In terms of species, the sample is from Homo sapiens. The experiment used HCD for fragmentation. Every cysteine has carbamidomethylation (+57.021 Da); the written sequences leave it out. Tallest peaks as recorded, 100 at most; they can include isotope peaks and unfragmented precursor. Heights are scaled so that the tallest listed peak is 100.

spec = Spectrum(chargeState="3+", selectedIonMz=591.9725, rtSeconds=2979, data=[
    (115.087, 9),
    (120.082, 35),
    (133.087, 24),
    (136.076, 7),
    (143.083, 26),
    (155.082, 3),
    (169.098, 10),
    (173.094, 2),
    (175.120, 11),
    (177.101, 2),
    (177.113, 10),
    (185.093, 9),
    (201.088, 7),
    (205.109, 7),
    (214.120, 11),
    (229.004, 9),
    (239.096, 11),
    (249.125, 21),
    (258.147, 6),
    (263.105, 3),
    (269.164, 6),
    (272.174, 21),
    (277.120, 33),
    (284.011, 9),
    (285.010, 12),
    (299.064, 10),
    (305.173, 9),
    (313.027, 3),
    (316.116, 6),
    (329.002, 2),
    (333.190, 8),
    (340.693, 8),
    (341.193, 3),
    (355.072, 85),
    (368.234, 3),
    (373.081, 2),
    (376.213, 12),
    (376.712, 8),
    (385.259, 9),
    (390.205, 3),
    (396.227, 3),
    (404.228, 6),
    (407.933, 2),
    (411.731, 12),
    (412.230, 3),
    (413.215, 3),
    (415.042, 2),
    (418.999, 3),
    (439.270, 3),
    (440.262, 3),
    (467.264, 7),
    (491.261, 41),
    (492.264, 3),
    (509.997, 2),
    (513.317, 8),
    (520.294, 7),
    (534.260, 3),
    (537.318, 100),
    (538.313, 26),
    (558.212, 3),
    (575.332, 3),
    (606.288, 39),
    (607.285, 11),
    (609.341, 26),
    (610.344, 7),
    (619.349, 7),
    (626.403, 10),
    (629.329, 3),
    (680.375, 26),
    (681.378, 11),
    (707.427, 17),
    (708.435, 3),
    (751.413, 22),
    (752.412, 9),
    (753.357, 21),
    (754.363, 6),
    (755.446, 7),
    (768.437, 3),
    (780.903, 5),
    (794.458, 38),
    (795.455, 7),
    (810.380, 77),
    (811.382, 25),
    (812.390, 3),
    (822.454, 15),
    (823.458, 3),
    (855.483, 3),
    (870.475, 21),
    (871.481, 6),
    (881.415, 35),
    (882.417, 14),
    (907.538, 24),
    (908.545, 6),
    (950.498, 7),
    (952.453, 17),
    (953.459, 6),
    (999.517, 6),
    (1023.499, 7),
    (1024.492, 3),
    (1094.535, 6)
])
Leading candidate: AAAPGIGAAAAAAGFDSASAR (very strong, 99%)
Mods: none | Chemical formula: C75H120N24O26 | Calculated mass: 1772.8806 Da | Precursor error: +8.5 ppm | Matched intensity: 46% | Protein's organism: Homo sapiens | Precursor neutral mass: 1772.896 Da | Residues the ladder does not order: P4-A8, S19-A20
Assigned peaks: 175.120 [y1 +R] | 333.190 [y3 +SA] | 404.228 [y4 +A] | 491.261 [y5 +S] | 606.288 [y6 +D] | 753.357 [y7 +F] | 810.380 [y8 +G] | 881.415 [y9 +A] | 952.453 [y10 +A] | 1023.499 [y11 +A] | 1094.535 [y12 +A] | 780.903 [y18(2+)] | 143.083 [b2 +AA] | 214.120 [b3 +A] | 609.341 [b8] | 680.375 [b9 +A] | 751.413 [b10 +A] | 822.454 [b11 +A] | 520.294 [b7-H2O] | 115.087 [a2] | 794.458 [a11] | 396.227 [internal-PGIGA] | 467.264 [internal-PGIGAA] | 120.082 [imm(F)] | 492.264 [y5 iso1] | 610.344 [b8 iso1] | 681.378 [b9 iso1] | 752.412 [b10 iso1] | 754.363 [y7 iso1] | 795.455 [a11 iso1] | 811.382 [y8 iso1] | 812.390 [y8 iso2] | 823.458 [b11 iso1] | 882.417 [y9 iso1] | 953.459 [y10 iso1]